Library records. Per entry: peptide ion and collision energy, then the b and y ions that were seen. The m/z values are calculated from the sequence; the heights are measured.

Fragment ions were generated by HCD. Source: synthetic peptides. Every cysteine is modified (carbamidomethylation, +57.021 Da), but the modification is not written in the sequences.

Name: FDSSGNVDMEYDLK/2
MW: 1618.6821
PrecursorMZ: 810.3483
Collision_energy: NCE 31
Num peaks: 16
147.113 28 y1
260.197 36 y2
263.103 69 b2
350.135 11 b3
375.224 28 y3
538.287 36 y4
608.231 4 b6
667.330 25 y5
798.370 32 y6
913.397 100 y7
1012.466 36 y8
1126.509 20 y9
1183.530 34 y10
1270.562 26 y11
1357.594 31 y12
1472.621 11 y13

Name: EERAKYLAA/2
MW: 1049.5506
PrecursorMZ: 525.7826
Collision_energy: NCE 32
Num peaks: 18
161.092 94 y2
259.092 3 b2
274.176 13 y3
389.198 46 b6^2+
396.740 9 y7^2+
415.194 12 b3
437.239 29 y4
445.740 100 b7^2+
461.261 38 y8^2+
481.259 61 b8^2+
486.231 9 b4
565.334 2 y5
614.326 63 b5
636.372 2 y6
777.389 53 b6
792.473 2 y7
890.473 46 b7
961.510 2 b8

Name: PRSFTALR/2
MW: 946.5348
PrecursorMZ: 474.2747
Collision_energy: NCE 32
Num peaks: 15
175.119 100 y1
254.161 32 b2
288.203 5 y2
295.158 4 b5^2+
330.677 4 b6^2+
341.193 2 b3
359.240 3 y3
425.748 22 y7^2+
460.288 8 y4
488.262 4 b4
589.309 9 b5
607.356 14 y5
660.346 65 b6
694.388 86 y6
773.430 43 b7

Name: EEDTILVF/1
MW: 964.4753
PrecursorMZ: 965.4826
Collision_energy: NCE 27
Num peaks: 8
166.086 6 y1
259.092 9 b2
265.155 7 y2
374.119 23 b3
475.167 66 b4
588.251 100 b5
701.335 83 b6
800.404 24 b7

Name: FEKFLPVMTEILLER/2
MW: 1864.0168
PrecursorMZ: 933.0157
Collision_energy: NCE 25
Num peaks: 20
175.119 2 y1
277.118 4 b2
405.213 11 b3
417.246 1 y3
530.330 1 y4
547.291 1 b9^2+
552.282 22 b4
643.414 1 y5
665.366 51 b5
762.419 1 b6
794.960 17 y13^2+
859.482 1 y14^2+
861.487 2 b7
873.504 3 y7
992.527 1 b8
1004.544 4 y8
1103.613 3 y9
1200.666 100 y10
1313.750 19 y11
1460.818 13 y12

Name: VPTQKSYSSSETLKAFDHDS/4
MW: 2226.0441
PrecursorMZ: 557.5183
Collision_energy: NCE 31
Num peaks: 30
106.050 8 y1
197.128 14 b2
221.077 14 y2
298.176 2 b3
358.136 17 y3
402.716 1 b7^2+
410.185 13 y7^2+
466.727 4 y8^2+
473.163 10 y4
517.251 14 y9^2+
581.772 6 y10^2+
597.786 2 b11^2+
601.279 8 y16^3+
620.231 14 y5
625.288 12 y11^2+
643.966 7 y17^3+
648.309 2 b12^2+
668.804 24 y12^2+
669.665 6 b18^3+
677.648 58 y18^3+
691.268 33 y6
709.999 100 y19^3+
712.320 36 y13^2+
793.852 14 y14^2+
819.363 19 y7
837.368 30 y15^2+
901.416 18 y16^2+
932.447 7 y8
965.445 4 y17^2+
1033.495 5 y9

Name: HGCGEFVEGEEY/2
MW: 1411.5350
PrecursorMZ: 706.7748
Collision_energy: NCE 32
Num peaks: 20
182.081 82 y1
195.088 10 b2
311.124 17 y2
344.629 6 b6^2+
355.118 10 b3
394.163 12 b7^2+
412.140 7 b4
440.166 1 y3
458.685 7 b8^2+
487.195 3 b9^2+
497.188 3 y4
541.182 49 b5
626.230 4 y5
688.251 92 b6
725.299 1 y6
787.319 100 b7
916.362 64 b8
973.383 35 b9
1102.426 51 b10
1231.468 22 b11

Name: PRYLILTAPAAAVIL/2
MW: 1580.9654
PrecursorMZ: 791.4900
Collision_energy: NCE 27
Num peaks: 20
245.186 25 y2
344.254 2 y3
464.784 2 b8^2+
513.311 3 b9^2+
530.309 2 b4
548.829 14 b10^2+
584.348 47 b11^2+
619.866 100 b12^2+
643.393 7 b5
654.419 6 y7
669.401 42 b13^2+
725.456 1 y8
725.943 6 b14^2+
756.477 6 b6
857.524 5 b7
928.561 17 b8
1096.651 3 b10
1167.688 5 b11
1238.726 21 b12
1337.794 25 b13

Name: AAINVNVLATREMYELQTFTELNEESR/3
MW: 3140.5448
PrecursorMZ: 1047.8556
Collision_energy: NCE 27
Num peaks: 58
143.081 6 b2
175.119 13 y1
256.166 19 b3
262.151 31 y2
370.208 36 b4
391.194 24 y3
469.277 40 b5
489.230 2 y8^2+
520.236 18 y4
562.333 3 b11^2+
562.765 1 y9^2+
583.320 13 b6
613.288 2 y10^2+
626.854 12 b12^2+
634.279 56 y5
677.318 3 y11^2+
682.388 37 b7
692.374 8 b13^2+
733.860 3 y12^2+
747.363 58 y6
773.906 8 b14^2+
795.472 11 b8
838.427 26 b15^2+
866.509 6 b9
876.406 48 y7
894.969 7 b16^2+
958.999 5 b17^2+
967.557 2 b10
977.453 100 y8
1009.522 9 b18^2+
1083.057 1 b19^2+
1088.005 4 y17^2+
1123.658 7 b11
1124.522 74 y9
1133.580 2 b20^2+
1138.529 14 y18^2+
1174.047 30 y19^2+
1198.102 1 b21^2+
1225.570 95 y10
1230.589 48 y20^2+
1252.701 6 b12
1280.123 19 y21^2+
1337.145 60 y22^2+
1353.628 42 y11
1376.187 2 b24^2+
1383.741 18 b13
1386.679 17 y23^2+
1440.708 2 b25^2+
1443.701 26 y24^2+
1466.712 15 y12
1500.243 4 y25^2+
1535.761 1 y26^2+
1546.805 11 b14
1595.755 7 y13
1675.847 14 b15
1758.818 3 y14
1788.931 11 b16
1916.990 4 b17

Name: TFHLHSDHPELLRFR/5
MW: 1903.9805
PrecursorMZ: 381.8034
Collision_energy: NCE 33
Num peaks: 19
175.119 19 y1
296.190 3 y4^2+
310.855 19 y7^3+
322.187 10 y2
352.732 36 y5^2+
356.542 3 y8^3+
386.182 8 b3
417.253 55 y6^2+
465.780 100 y7^2+
469.581 14 y11^3+
507.276 1 y12^3+
534.309 39 y8^2+
591.373 3 y4
591.823 5 y9^2+
635.339 19 y10^2+
703.868 4 y11^2+
760.410 1 y12^2+
833.499 3 y6
930.552 6 y7